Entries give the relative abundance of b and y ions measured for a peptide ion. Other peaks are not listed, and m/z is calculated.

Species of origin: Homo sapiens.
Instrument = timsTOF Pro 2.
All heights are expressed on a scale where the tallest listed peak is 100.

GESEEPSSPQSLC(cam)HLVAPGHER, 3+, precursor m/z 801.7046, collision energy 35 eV
403.146 ; intensité 48 <b4>
532.189 ; intensité 44 <b5>
595.295 ; intensité 76 <y5>
629.241 ; intensité 32 <b6>
666.332 ; intensité 41 <y6>
716.273 ; intensité 23 <b7>
765.400 ; intensité 26 <y7>
800.904 ; intensité 61 <y14^2>
844.420 ; intensité 23 <y15^2>
869.391 ; intensité 58 <b16^2>
904.910 ; intensité 45 <b17^2>
936.463 ; intensité 100 <y17^2>
1000.984 ; intensité 45 <y18^2>
1065.505 ; intensité 58 <y19^2>
1109.021 ; intensité 36 <y20^2>

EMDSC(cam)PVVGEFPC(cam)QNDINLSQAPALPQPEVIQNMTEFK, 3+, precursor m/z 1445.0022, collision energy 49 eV
294.181 ; intensité 65 <y2>
524.271 ; intensité 74 <y4>
623.180 ; intensité 53 <b5>
655.312 ; intensité 62 <y5>
668.334 ; intensité 97 <y11^2>
780.890 ; intensité 86 <y13^2>
819.301 ; intensité 91 <b7>
837.432 ; intensité 33 <y14^2>
897.413 ; intensité 63 <y7>
918.370 ; intensité 100 <b8>
921.477 ; intensité 95 <y16^2>
956.995 ; intensité 86 <y17^2>
1021.025 ; intensité 73 <y18^2>
1064.541 ; intensité 83 <y19^2>
1104.434 ; intensité 82 <b10>
1109.566 ; intensité 71 <y9>
1251.502 ; intensité 61 <b11>
1349.181 ; intensité 83 <y24^2>
1541.752 ; intensité 64 <y27^2>
1560.773 ; intensité 47 <y13>
1615.286 ; intensité 87 <y28^2>

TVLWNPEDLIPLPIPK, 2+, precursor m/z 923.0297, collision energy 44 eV
201.123 ; intensité 48 <b2>
314.207 ; intensité 43 <b3>
357.250 ; intensité 45 <y3>
454.302 ; intensité 67 <y4>
500.287 ; intensité 58 <b4>
567.386 ; intensité 34 <y5>
614.330 ; intensité 88 <b5>
664.439 ; intensité 100 <y6>
711.382 ; intensité 17 <b6>
777.523 ; intensité 71 <y7>
840.425 ; intensité 31 <b7>
890.607 ; intensité 55 <y8>
1005.634 ; intensité 30 <y9>
1068.536 ; intensité 31 <b9>
1134.677 ; intensité 25 <y10>
1181.620 ; intensité 30 <b10>
1231.730 ; intensité 51 <y11>
1345.773 ; intensité 44 <y12>

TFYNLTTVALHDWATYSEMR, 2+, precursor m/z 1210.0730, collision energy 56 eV
306.159 ; intensité 78 <y2>
526.230 ; intensité 44 <b4>
639.314 ; intensité 71 <b5>
740.361 ; intensité 100 <b6>
786.345 ; intensité 68 <y6>
857.382 ; intensité 60 <y7>
1011.515 ; intensité 28 <b9>
1043.462 ; intensité 34 <y8>
1124.599 ; intensité 25 <b10>
1158.488 ; intensité 63 <y9>
1295.547 ; intensité 18 <y10>

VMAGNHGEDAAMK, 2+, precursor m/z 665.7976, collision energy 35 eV
610.277 ; intensité 25 <b6>
667.298 ; intensité 25 <b7>
721.319 ; intensité 100 <y7>
858.377 ; intensité 46 <y8>
911.368 ; intensité 9 <b9>
982.405 ; intensité 33 <b10>
1053.442 ; intensité 17 <b11>
1100.479 ; intensité 41 <y11>
1231.519 ; intensité 33 <y12>

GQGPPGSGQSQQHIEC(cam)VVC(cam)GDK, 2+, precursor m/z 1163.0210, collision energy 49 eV
677.329 ; intensité 83 <y6>
766.348 ; intensité 97 <b9>
837.359 ; intensité 100 <y7>
966.402 ; intensité 65 <y8>
1246.556 ; intensité 26 <b13>

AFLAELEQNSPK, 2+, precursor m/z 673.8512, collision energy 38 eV
244.166 ; intensité 100 <y2>
331.198 ; intensité 51 <y3>
332.197 ; intensité 52 <b3>
403.234 ; intensité 48 <b4>
445.241 ; intensité 26 <y4>
573.299 ; intensité 72 <y5>
645.361 ; intensité 53 <b6>
702.342 ; intensité 68 <y6>
815.426 ; intensité 63 <y7>
944.468 ; intensité 43 <y8>
1015.505 ; intensité 57 <y9>
1016.505 ; intensité 70 <b9>
1128.589 ; intensité 33 <y10>

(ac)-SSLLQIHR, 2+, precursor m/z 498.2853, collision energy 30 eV
312.178 ; intensité 13 <y2>
330.166 ; intensité 28 <b3>
425.262 ; intensité 42 <y3>
443.250 ; intensité 14 <b4>
553.320 ; intensité 100 <y4>
571.309 ; intensité 10 <b5>
666.405 ; intensité 49 <y5>
779.489 ; intensité 51 <y6>

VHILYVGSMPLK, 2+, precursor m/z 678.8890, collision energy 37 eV
237.135 ; intensité 43 <b2>
260.197 ; intensité 49 <y2>
350.219 ; intensité 58 <b3>
357.250 ; intensité 58 <y3>
463.303 ; intensité 32 <b4>
488.290 ; intensité 51 <y4>
575.322 ; intensité 29 <y5>
626.366 ; intensité 47 <b5>
632.344 ; intensité 71 <y6>
731.412 ; intensité 62 <y7>
782.456 ; intensité 21 <b7>
869.488 ; intensité 34 <b8>
894.475 ; intensité 69 <y8>
1000.528 ; intensité 26 <b9>
1007.559 ; intensité 100 <y9>
1120.643 ; intensité 9 <y10>
1210.665 ; intensité 34 <b11>

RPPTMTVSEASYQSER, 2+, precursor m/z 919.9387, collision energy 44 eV
684.350 ; intensité 75 <b6>
783.418 ; intensité 76 <b7>
840.385 ; intensité 93 <y7>
870.450 ; intensité 83 <b8>
999.493 ; intensité 71 <b9>
1056.459 ; intensité 93 <y9>
1070.530 ; intensité 99 <b10>
1155.528 ; intensité 63 <y10>
1157.562 ; intensité 38 <b11>
1256.575 ; intensité 71 <y11>
1320.625 ; intensité 100 <b12>
1488.663 ; intensité 10 <y13>

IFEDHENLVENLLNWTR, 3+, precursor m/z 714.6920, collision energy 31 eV
276.167 ; intensité 19 <y2>
345.190 ; intensité 45 <y5^2>
443.190 ; intensité 33 <b7^2>
462.246 ; intensité 14 <y3>
499.733 ; intensité 58 <b8^2>
523.275 ; intensité 26 <y8^2>
549.267 ; intensité 28 <b9^2>
576.289 ; intensité 76 <y4>
613.788 ; intensité 43 <b10^2>
642.288 ; intensité 31 <b5>
670.810 ; intensité 23 <b11^2>
689.373 ; intensité 100 <y5>
727.352 ; intensité 38 <b12^2>
771.331 ; intensité 21 <b6>
802.457 ; intensité 22 <y6>
819.423 ; intensité 47 <y13^2>
885.374 ; intensité 40 <b7>
916.500 ; intensité 43 <y7>
998.458 ; intensité 48 <b8>
1014.992 ; intensité 41 <y16^2>
1045.542 ; intensité 41 <y8>
1097.526 ; intensité 18 <b9>
1144.611 ; intensité 24 <y9>
1226.569 ; intensité 3 <b10>
1340.612 ; intensité 20 <b11>

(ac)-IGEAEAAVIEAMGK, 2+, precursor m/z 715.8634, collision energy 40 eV
406.212 ; intensité 76 <y4>
535.254 ; intensité 82 <y5>
542.246 ; intensité 35 <b5>
648.339 ; intensité 100 <y6>
747.407 ; intensité 35 <y7>
818.444 ; intensité 44 <y8>